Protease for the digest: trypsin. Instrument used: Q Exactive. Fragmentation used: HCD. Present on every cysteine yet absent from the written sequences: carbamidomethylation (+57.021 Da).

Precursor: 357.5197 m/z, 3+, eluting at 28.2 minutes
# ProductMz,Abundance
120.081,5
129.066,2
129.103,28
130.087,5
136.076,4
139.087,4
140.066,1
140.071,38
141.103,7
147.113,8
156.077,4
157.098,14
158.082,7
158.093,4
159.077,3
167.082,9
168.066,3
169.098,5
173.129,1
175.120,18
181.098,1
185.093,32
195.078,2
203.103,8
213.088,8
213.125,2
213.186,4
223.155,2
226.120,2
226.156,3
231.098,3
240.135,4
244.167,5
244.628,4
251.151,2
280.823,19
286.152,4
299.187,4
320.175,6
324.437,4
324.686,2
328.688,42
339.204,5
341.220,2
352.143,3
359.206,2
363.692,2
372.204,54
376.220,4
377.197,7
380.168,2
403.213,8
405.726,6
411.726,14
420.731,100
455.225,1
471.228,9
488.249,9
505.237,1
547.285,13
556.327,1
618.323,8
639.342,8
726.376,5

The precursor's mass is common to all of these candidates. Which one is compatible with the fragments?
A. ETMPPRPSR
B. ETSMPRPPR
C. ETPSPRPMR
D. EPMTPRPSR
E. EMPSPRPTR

C fits best. The counts of b and y ions that match are 4 for A, 3 for B, 6 for C, 2 for D and 2 for E.

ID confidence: 99%
Peak annotations: 175.120 (y1), 403.213 (y3), 328.688 (y5++), 372.204 (y6++), 420.731 (y7++), 280.823 (y7+++), 231.098 (b2), 158.093 (y1-NH3), 639.342 (y5-NH3), 320.175 (y5-NH3++), 726.376 (y6-NH3), 363.692 (y6-NH3++), 411.726 (y7-H2O++), 213.088 (b2-H2O), 203.103 (a2), 157.098 (internal-PS-CO), 167.082 (internal-PS-H2O), 185.093 (internal-PS)